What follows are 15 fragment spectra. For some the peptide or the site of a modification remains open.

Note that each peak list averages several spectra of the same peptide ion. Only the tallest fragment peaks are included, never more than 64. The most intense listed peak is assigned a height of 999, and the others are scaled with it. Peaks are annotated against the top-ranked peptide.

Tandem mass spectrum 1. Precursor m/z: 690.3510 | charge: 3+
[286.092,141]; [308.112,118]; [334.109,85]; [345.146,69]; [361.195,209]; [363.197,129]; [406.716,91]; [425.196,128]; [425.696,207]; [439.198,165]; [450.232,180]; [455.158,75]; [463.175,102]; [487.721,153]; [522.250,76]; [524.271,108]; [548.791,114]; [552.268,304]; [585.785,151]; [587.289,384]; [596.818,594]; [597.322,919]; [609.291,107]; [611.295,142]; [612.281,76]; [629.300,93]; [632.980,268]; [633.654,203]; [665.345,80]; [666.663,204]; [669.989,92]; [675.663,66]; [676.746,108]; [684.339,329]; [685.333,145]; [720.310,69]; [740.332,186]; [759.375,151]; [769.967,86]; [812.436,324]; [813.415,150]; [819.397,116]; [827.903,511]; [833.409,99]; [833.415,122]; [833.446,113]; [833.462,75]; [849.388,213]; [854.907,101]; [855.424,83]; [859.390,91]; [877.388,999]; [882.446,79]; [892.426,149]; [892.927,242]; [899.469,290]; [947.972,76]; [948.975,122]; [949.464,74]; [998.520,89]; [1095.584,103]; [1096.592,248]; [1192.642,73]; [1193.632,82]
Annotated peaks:
- 361.195: y(2)+
- 406.716: y(6)++
- 439.198: b(8)++
- 450.232: y(7)++
- 455.158: int(EHGM)
- 463.175: int(HGMH)
- 487.721: b(9)++
- 524.271: a(5)+
- 552.268: b(5)+
- 585.785: b(11)++
- 587.289: y(4)+
- 596.818: y(10)++
- 609.291: b(6)+
- 629.300: b(12)++
- 632.980: y(16)+++
- 665.345: y(11)++
- 666.663: y(17)+++
- 684.339: precursor-H2O+++
- 740.332: b(7)+
- 759.375: y(13)++
- 812.436: y(6)+
- 819.397: y(14)-NH3++
- 827.903: y(14)++
- 849.388: a(8)+
- 854.907: b(16)++
- 859.390: b(8)-H2O+
- 877.388: b(8)+
- 882.446: y(7)-NH3+
- 892.426: y(15)++
- 892.927: y(15)++ 13C
- 899.469: y(7)+
- 947.972: b(17)++
- 948.975: y(16)++
- 949.464: y(16)++ 13C
- 998.520: y(8)+
- 1095.584: y(9)+
- 1192.642: y(10)+
- 1193.632: y(10)+ 13C
Best candidate: ATLEHGMHPPVSPKPEWR
Estimated probability: 0.99
PTMs: none; From protein: Phosphoenolpyruvate carboxylase 1 (PEP1, P04711); Protein positions: 697-714; Organism: Zea mays

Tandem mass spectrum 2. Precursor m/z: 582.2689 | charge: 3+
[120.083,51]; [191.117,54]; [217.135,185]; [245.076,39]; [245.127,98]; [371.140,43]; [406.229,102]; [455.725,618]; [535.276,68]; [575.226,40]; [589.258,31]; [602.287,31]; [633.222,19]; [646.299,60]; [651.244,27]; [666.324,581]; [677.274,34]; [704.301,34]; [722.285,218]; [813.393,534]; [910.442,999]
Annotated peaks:
- 120.083: imm(F)
- 191.117: a(2)+
- 217.135: int(PF-CO)
- 245.076: int(DE)
- 245.127: int(PF)
- 406.229: y(4)+
- 455.725: y(8)++
- 535.276: y(5)+
- 666.324: y(6)+
- 722.285: b(7)+
- 813.393: y(7)+
- 910.442: y(8)+
Best candidate: AFADEMGIPFMETSAK
Estimated probability: 0.90
PTMs: none; From protein: GTP-binding protein YPTM2 (YPTM2, Q05737); Protein positions: 138-153; Organism: Zea mays

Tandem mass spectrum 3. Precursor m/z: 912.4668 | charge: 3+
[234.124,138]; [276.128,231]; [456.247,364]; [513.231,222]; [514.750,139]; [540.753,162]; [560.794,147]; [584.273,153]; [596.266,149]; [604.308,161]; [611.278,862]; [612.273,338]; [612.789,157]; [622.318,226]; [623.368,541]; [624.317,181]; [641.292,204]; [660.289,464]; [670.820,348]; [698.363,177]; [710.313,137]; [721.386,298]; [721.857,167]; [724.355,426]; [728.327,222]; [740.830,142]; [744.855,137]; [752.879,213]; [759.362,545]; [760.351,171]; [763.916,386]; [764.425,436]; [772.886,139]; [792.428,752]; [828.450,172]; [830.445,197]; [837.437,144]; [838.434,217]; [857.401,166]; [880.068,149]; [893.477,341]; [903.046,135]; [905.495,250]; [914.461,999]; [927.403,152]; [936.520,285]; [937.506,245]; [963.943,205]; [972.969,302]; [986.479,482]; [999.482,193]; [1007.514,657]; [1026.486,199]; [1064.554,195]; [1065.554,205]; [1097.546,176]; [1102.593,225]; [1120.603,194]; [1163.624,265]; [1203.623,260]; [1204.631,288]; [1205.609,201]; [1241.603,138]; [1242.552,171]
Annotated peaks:
- 513.231: b(8)+
- 560.794: y(10)++
- 604.308: y(5)-H2O+
- 622.318: y(5)+
- 641.292: b(10)+
- 698.363: y(12)++
- 710.313: b(11)-H2O+
- 721.386: y(6)+
- 728.327: b(11)+
- 792.428: y(7)+
- 893.477: y(8)+
- 927.403: b(13)+
- 1007.514: y(9)+
- 1026.486: b(14)+
- 1097.546: b(15)+
- 1102.593: y(10)-H2O+
- 1120.603: y(10)+
- 1241.603: b(17)+
Best candidate: AGGAGAGAGASQAVASGVFQINTAVATFQR
Estimated probability: 0.90
PTMs: none

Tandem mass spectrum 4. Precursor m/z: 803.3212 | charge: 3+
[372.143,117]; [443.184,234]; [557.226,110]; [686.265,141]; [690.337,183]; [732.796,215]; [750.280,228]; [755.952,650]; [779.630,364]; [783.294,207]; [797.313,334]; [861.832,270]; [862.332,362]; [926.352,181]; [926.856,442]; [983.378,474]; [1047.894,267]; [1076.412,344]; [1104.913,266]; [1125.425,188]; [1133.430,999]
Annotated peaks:
- 443.184: b(6)+
- 557.226: b(7)+
- 686.265: b(8)+
- 690.337: y(5)+
- 732.796: y(11)++
- 755.952: y(19)+++
- 779.630: y(20)+++
- 797.313: y(12)++
- 861.832: y(13)++
- 862.332: y(13)++ 13C
- 926.352: y(14)++
- 983.378: y(15)++
- 1047.894: y(16)++
- 1076.412: y(17)++
- 1104.913: y(18)++
- 1133.430: y(19)++
Best candidate: AAGGGENEEEEEEEEEEEEKR
Estimated probability: 0.99
PTMs: none

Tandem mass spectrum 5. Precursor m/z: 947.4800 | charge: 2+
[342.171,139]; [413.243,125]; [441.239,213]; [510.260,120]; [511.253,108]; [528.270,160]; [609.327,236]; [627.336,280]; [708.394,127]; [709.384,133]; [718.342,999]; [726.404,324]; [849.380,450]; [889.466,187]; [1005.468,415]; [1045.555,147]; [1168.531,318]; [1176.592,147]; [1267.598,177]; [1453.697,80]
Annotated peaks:
- 342.171: b(4)+
- 413.243: a(5)+
- 441.239: b(5)+
- 510.260: b(6)-H2O+
- 528.270: b(6)+
- 609.327: b(7)-H2O+
- 627.336: b(7)+
- 708.394: b(8)-H2O+
- 709.384: b(8)-NH3+
- 718.342: y(6)+
- 726.404: b(8)+
- 849.380: y(7)+
- 889.466: b(9)+
- 1005.468: y(9)+
- 1045.555: b(11)+
- 1168.531: y(10)+
- 1176.592: b(12)+
- 1267.598: y(11)+
- 1453.697: y(13)+
Best candidate: AGVNVSVVYGVMPPDAYR
Estimated probability: 0.90
PTMs: none

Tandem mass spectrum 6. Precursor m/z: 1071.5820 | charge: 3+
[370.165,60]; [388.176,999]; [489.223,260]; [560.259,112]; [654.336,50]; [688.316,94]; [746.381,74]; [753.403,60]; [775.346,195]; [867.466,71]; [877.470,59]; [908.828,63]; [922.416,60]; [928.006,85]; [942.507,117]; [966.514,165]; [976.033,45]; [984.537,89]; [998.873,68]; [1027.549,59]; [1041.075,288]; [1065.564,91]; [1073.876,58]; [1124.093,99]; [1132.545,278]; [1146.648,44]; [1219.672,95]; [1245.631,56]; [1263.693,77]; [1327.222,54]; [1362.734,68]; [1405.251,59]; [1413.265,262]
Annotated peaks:
- 370.165: y(4)-H2O+
- 388.176: y(4)+
- 489.223: y(5)+
- 560.259: y(6)+
- 654.336: b(7)+
- 688.316: y(7)+
- 753.403: b(8)+
- 775.346: y(8)+
- 877.470: b(19)++
- 922.416: y(9)+
- 966.514: b(10)+
- 976.033: b(21)-NH3++
- 984.537: b(21)++
- 1041.075: b(22)++
- 1065.564: precursor-H2O+++
- 1124.093: y(23)++
- 1132.545: y(11)+
- 1219.672: b(25)++
- 1245.631: y(12)+
- 1327.222: b(27)++
- 1362.734: b(28)++
- 1413.265: b(29)++
Best candidate: AGVPVTEVNVPVVGGHAGITILPLFSQATPASN
Estimated probability: 0.90
PTMs: none

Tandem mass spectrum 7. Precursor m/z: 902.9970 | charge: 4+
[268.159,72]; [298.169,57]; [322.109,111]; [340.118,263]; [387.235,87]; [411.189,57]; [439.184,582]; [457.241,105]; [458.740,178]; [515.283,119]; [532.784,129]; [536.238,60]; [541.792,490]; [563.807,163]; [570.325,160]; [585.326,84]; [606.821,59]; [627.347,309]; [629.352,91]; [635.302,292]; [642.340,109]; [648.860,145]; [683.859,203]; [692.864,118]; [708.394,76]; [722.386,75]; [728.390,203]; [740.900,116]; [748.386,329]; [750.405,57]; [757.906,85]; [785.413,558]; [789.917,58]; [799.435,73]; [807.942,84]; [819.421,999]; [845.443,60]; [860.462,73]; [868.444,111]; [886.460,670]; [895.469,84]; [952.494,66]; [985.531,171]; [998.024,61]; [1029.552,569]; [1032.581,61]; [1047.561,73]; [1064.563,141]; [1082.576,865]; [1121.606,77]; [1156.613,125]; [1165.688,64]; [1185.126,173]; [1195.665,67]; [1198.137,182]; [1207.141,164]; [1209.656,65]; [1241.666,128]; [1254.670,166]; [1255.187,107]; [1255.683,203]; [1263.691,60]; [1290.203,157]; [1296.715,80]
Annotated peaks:
- 268.159: int(PIG)
- 298.169: int(PVT)
- 322.109: b(3)-H2O+
- 340.118: b(3)+
- 411.189: a(4)+
- 439.184: b(4)+
- 458.740: b(9)++
- 515.283: b(10)++
- 536.238: b(5)+
- 563.807: b(11)++
- 585.326: int(PIGFAV)
- 635.302: b(6)+
- 648.860: b(13)++
- 722.386: b(14)++
- 748.386: b(7)+
- 757.906: b(15)++
- 819.421: b(8)+
- 1029.552: b(10)+
- 1064.563: b(20)++
- 1156.613: b(22)++
- 1198.137: b(23)-H2O++
- 1207.141: b(23)++
- 1254.670: b(24)-H2O++
- 1255.187: b(24)-H2O++ 13C
- 1255.683: b(24)-H2O++ 13C2
- 1263.691: b(24)++
- 1296.715: b(13)+
Best candidate: DSHVPVLAPLPIGFAVFMVHLATIPVTGTGIN(deam)PAR
Estimated probability: 0.70
Runners-up: DSHVPVLAPLPIGFAVFMVHLATIPVTGTGINPAR(cit) (0.20)

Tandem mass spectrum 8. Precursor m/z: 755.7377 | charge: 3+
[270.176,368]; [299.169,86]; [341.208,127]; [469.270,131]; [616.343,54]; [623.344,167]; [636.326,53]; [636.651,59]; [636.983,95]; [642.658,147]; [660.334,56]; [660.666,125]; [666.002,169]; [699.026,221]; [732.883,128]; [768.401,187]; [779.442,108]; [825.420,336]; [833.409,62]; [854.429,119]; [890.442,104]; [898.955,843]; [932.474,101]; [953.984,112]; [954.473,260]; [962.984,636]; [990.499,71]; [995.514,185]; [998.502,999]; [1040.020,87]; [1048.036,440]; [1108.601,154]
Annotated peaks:
- 270.176: b(3)+
- 299.169: int(VAQ)
- 469.270: b(5)+
- 623.344: y(6)+
- 666.002: y(18)+++
- 699.026: y(19)+++
- 732.883: y(13)++
- 768.401: y(14)++
- 779.442: y(7)+
- 825.420: y(15)++
- 890.442: y(16)-NH3++
- 898.955: y(16)++
- 953.984: y(17)-H2O++
- 954.473: y(17)-NH3++
- 962.984: y(17)++
- 995.514: y(9)+
- 998.502: y(18)++
- 1048.036: y(19)++
- 1108.601: y(10)+
Best candidate: AVVAQFNADQLLTDRPHVSAL
Estimated probability: 0.99
PTMs: none

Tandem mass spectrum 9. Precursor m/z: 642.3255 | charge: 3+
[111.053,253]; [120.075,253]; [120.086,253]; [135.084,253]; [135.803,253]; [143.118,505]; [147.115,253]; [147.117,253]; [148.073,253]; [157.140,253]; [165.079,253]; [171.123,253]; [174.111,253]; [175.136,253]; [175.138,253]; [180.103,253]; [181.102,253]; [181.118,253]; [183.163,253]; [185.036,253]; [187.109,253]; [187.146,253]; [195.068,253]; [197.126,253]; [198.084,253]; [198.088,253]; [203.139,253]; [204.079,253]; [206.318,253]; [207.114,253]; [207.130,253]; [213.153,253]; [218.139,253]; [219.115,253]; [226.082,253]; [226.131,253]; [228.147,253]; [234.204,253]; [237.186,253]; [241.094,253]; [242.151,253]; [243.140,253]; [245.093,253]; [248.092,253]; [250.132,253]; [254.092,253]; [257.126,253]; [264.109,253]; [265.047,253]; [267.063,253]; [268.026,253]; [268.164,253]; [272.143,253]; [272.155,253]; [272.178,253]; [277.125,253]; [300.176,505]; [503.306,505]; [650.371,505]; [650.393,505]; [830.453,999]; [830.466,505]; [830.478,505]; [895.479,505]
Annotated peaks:
- 242.151: b(3)+
- 243.140: y(4)-H2O++
- 503.306: y(4)+
- 650.371: y(5)+
- 830.453: y(7)-CH4SO+
Best candidate: ALGM(ox)VAGGSGITPM(ox)FQVTR
Estimated probability: 0.60

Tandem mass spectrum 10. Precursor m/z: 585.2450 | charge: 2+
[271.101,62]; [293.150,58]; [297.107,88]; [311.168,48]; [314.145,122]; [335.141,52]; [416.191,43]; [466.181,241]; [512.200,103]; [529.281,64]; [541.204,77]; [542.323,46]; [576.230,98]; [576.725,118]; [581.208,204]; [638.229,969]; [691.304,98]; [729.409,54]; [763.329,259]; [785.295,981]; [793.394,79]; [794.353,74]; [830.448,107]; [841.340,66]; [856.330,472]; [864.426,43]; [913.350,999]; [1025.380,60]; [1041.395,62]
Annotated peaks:
- 314.145: int(GQGA)
- 335.141: y(2)+
- 466.181: y(3)+
- 541.204: y(10)-NH3++
- 576.230: precursor-H2O++
- 576.725: precursor-NH3++
- 581.208: y(4)+
- 638.229: y(5)+
- 785.295: y(6)+
- 856.330: y(7)+
- 913.350: y(8)+
Best candidate: AGQGAFGN(deam)MC(cam)R
Estimated probability: 0.99
PTMs: deamidation on N8 and carbamidomethylation on C10

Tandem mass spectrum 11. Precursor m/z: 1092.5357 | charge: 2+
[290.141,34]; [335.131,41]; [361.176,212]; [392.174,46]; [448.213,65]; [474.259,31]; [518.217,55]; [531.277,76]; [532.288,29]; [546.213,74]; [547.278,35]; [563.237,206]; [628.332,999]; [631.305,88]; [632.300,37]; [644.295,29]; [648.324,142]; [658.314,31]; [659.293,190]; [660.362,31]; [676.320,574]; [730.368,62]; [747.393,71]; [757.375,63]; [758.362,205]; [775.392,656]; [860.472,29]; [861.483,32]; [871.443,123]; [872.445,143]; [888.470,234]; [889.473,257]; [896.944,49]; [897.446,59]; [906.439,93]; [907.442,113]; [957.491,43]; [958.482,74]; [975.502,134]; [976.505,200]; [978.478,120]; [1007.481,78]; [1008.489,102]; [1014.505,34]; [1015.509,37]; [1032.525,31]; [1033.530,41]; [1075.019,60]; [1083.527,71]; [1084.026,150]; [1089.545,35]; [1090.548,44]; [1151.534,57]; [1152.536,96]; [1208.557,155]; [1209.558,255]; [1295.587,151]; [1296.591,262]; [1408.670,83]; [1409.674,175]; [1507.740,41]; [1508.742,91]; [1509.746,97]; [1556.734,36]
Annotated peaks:
- 290.141: y(2)+
- 361.176: y(3)+
- 392.174: b(3)+
- 474.259: y(4)+
- 531.277: y(5)+
- 532.288: y(5)+ 13C
- 546.213: b(5)-H2O+
- 628.332: y(6)+
- 659.293: b(6)-H2O+
- 757.375: y(7)-H2O+
- 758.362: b(7)-H2O+
- 775.392: y(7)+
- 871.443: b(8)-H2O+
- 872.445: b(8)-NH3+
- 889.473: b(8)+
- 896.944: y(18)++
- 897.446: y(18)++ 13C
- 906.439: y(8)+
- 958.482: b(9)-H2O+
- 976.505: b(9)+
- 978.478: y(19)++
- 1007.481: y(9)+
- 1015.509: b(10)-H2O+
- 1033.530: b(10)+
- 1083.527: precursor-H2O++
- 1084.026: precursor-NH3++
- 1090.548: b(11)+
- 1151.534: y(11)+
- 1208.557: y(12)+
- 1295.587: y(13)+
- 1408.670: y(14)+
- 1409.674: b(14)+
- 1507.740: y(15)+
- 1556.734: b(15)+
Best candidate: DLYGN(deam)IVLSGGSTMFPGIADR
Estimated probability: 0.99
PTMs: deamidation on N5

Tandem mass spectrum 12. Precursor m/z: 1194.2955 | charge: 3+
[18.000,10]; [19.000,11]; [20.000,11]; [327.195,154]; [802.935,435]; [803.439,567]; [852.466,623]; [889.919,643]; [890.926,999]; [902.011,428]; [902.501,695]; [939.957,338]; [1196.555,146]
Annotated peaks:
- 802.935: b(17)++
- 803.439: b(17)++ 13C
- 852.466: b(18)++
- 889.919: y(16)++
- 902.011: b(19)++
- 902.501: b(19)++ 13C
Best candidate: AILLADMAHISGLVAAGVVPSPFDYADVVTTTTHK
Estimated probability: 0.60

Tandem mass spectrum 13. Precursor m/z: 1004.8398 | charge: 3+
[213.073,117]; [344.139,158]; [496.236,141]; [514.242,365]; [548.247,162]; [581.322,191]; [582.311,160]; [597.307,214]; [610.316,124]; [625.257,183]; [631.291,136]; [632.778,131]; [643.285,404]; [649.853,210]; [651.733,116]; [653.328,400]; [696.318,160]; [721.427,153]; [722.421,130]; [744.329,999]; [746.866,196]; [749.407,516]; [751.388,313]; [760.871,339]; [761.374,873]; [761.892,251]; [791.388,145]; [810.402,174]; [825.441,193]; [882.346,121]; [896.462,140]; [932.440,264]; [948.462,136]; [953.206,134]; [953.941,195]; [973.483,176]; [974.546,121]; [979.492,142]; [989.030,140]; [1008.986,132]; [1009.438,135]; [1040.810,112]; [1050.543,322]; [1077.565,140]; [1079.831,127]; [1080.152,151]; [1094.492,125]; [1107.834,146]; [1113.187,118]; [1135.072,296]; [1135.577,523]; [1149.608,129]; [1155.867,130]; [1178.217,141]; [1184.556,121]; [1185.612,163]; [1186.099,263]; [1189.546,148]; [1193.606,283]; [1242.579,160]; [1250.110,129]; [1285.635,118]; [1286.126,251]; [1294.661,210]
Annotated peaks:
- 344.139: b(3)+
- 496.236: b(5)-H2O+
- 514.242: b(5)+
- 581.322: int(PLAEAV)
- 597.307: y(13)++
- 643.285: b(6)+
- 744.329: b(7)+
- 760.871: y(16)++
- 810.402: y(17)++
- 825.441: y(9)+
- 896.462: y(10)+
- 1135.072: y(24)++
- 1135.577: y(24)++ 13C
- 1185.612: y(25)++
- 1186.099: y(25)++ 13C
- 1193.606: b(12)+
- 1250.110: y(26)++
- 1285.635: y(27)++
- 1286.126: y(27)++ 13C
- 1294.661: y(14)+
Best candidate: (ac)-ATEVAETPAPLAEAVPETPAEAPAAPAAEAK
Estimated probability: 0.90
PTMs: acetylation on the N-terminus

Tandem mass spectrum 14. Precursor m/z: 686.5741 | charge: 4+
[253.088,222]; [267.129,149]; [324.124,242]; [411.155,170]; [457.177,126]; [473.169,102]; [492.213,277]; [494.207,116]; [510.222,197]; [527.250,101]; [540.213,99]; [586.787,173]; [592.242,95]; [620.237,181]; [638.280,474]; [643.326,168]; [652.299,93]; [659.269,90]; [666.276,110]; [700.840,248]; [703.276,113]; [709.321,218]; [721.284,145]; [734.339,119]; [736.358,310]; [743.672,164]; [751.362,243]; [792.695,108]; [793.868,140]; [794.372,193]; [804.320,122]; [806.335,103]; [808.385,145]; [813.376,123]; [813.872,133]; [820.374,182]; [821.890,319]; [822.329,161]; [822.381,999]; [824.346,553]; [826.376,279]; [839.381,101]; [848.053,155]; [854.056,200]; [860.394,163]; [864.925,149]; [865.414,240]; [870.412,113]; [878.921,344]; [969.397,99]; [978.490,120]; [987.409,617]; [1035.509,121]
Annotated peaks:
- 253.088: b(2)+
- 267.129: y(2)+
- 324.124: b(3)+
- 411.155: b(4)+
- 457.177: int(DGHF)
- 473.169: int(YDGH)
- 492.213: b(5)-H2O+
- 494.207: y(8)++
- 510.222: b(5)+
- 586.787: b(11)++
- 638.280: b(6)+
- 643.326: b(12)++
- 652.299: y(5)+
- 700.840: b(13)++
- 709.321: y(6)+
- 721.284: y(13)-NH3++
- 734.339: b(7)-NH3+
- 736.358: b(14)++
- 743.672: b(21)+++
- 751.362: b(7)+
- 792.695: b(22)+++
- 793.868: b(15)++
- 794.372: b(15)++ 13C
- 806.335: y(7)-H2O+
- 813.376: b(16)-H2O++
- 813.872: b(16)-NH3++
- 822.381: b(16)++
- 824.346: y(7)+
- 826.376: b(23)+++
- 870.412: b(17)-NH3++
- 878.921: b(17)++
- 969.397: y(8)-H2O+
- 978.490: b(9)+
- 987.409: y(8)+
- 1035.509: b(10)+
Best candidate: DHASVQINIGHLDAN(deam)GLYDGHFTTF
Estimated probability: 0.99
PTMs: deamidation on N15; From protein: Small ribosomal subunit protein eS21 (RPS21, Q41852); Protein positions: 28-52; Organism: Zea mays

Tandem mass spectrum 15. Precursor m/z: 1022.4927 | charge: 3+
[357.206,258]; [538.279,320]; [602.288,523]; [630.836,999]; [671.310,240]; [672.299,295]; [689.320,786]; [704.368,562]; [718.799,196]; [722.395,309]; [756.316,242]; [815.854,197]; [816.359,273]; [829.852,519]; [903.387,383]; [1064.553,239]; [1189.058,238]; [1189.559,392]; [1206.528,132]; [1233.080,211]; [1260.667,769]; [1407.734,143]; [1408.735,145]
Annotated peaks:
- 357.206: b(4)+
- 538.279: y(4)+
- 602.288: b(6)+
- 630.836: y(11)++
- 671.310: b(7)-H2O+
- 672.299: b(7)-NH3+
- 689.320: b(7)+
- 704.368: y(12)++
- 722.395: y(6)+
- 1064.553: y(9)+
- 1189.058: y(21)++
- 1189.559: y(21)++ 13C
- 1206.528: b(12)+
- 1260.667: y(11)+
- 1407.734: y(12)+
- 1408.735: y(12)+ 13C
Best candidate: ATIANMSPEYGATM(ox)GFFPVDQVALDYLK
Estimated probability: 0.90
PTMs: oxidation on M14

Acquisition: The origin of the sample is Zea mays. Fragmentation technique: CID.